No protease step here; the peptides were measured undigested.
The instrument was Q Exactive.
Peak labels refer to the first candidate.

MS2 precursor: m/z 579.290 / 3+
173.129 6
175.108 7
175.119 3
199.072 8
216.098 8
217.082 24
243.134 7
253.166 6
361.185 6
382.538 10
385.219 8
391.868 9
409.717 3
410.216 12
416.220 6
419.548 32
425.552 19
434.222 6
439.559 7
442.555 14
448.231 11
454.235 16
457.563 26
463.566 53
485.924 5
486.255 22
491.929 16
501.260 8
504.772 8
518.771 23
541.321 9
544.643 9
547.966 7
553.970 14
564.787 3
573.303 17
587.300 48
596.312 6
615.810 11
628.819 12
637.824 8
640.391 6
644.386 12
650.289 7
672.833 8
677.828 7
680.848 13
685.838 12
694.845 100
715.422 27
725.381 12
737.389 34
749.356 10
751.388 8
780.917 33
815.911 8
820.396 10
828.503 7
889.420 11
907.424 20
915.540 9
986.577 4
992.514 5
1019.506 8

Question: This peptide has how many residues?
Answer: Residue count: 14.

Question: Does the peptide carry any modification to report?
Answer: No modifications to list.

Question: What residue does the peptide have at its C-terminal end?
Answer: It is serine (S).

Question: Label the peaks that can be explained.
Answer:
| m/z | ion |
|---|---|
| 217.082 | y2-H2O |
| 253.166 | b2-NH3 |
| 385.219 | b3 |
| 409.717 | b6^2 |
| 518.771 | b8^2 |
| 587.300 | b9^2 |
| 628.819 | b10-H2O^2 |
| 637.824 | b10^2 |
| 685.838 | b11-H2O^2 |
| 694.845 | b11^2 |
| 751.388 | b12^2 |
| 815.911 | b13^2 |
| 1019.506 | b8-NH3 |

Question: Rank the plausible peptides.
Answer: LRDNYRFAHTNIES - high

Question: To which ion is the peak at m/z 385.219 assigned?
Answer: The peak at m/z 385.219 is assigned to b3, which represents the first 3 residues (LRD), charge 1+.

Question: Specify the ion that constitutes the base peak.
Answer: Peak at m/z 694.845, assigned b11^2: the first 11 residues (LRDNYRFAHTN), charge 2+.